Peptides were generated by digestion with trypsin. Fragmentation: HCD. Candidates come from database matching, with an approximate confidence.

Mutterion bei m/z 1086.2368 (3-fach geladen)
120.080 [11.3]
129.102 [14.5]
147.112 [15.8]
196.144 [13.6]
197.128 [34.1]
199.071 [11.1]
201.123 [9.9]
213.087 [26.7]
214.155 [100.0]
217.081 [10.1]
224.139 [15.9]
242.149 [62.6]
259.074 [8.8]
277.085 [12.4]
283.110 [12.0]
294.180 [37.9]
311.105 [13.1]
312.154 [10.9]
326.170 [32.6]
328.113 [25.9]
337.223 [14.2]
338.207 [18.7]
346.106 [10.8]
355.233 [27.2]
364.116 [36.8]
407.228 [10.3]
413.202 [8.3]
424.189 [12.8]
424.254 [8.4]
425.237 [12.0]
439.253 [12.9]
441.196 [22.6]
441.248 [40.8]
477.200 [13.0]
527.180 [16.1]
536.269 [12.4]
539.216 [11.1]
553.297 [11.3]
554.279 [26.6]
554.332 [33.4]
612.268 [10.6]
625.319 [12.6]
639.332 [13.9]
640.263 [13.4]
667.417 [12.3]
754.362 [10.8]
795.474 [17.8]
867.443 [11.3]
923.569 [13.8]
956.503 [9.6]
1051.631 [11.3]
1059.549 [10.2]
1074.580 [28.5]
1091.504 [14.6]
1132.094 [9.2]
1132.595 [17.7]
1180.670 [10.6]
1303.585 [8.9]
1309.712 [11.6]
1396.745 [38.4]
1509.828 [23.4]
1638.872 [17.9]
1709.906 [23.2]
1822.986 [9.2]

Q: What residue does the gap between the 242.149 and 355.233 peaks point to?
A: For a gap of 113.084, the match is leucine or isoleucine (L/I), with residue mass 113.084.

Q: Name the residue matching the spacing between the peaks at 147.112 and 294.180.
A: The gap equals 147.068 and corresponds to phenylalanine (F), which has a residue mass of 147.068.

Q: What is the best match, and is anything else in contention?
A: QILSEM(ox)YIDPDLLAELSEEQKQILFFK
Probability: 99%
Other possibilities: none found

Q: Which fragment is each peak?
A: immonium F 120.08, y1-H2O 129.10, y1 147.11, int. SE-H2O 199.07, int. LS 201.12, int. DP 213.09, a2 214.16, int. SE 217.08, b2-H2O 224.14, b2 242.15, int. EM(ox)-H2O 259.07, int. EM(ox) 277.09, int. M(ox)Y-CO 283.11, y2 294.18, int. M(ox)Y 311.11, int. IDP 326.17, int. DPD 328.11, b3-H2O 337.22, b3-NH3 338.21, int. SEM(ox)-H2O 346.11, b3 355.23, int. SEM(ox) 364.12, int. M(ox)YI 424.19, b4-H2O 424.25, b4-NH3 425.24, int. PDLL 439.25, int. IDPD 441.20, y3 441.25, int. LSEM(ox) 477.20, int. SEM(ox)Y 527.18, int. M(ox)YID 539.22, b5-H2O 553.30, b5-NH3 554.28, y4 554.33, int. PDLLAE 639.33, y5 667.42, y6 795.47, y7 923.57, y8 1051.63, y18²⁺ 1074.58, b9-H2O 1091.50, y19²⁺ 1132.09, y19²⁺ 13C 1132.60, y9 1180.67, b11-H2O 1303.59, y10 1309.71, y11 1396.75, y12 1509.83, y13 1638.87, y14 1709.91, y15 1822.99

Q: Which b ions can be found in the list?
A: b2 and b3.

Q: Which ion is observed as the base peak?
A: The peak at m/z 214.155 is assigned to a2, which represents the first 2 residues (QI), charge 1+, minus CO.

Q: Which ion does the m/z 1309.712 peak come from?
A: m/z 1309.712 is labelled y10, which refers to the last 10 residues (EEQKQILFFK), charge 1+.

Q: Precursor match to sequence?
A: Calc. m/z 1086.2281, error +8.0 ppm.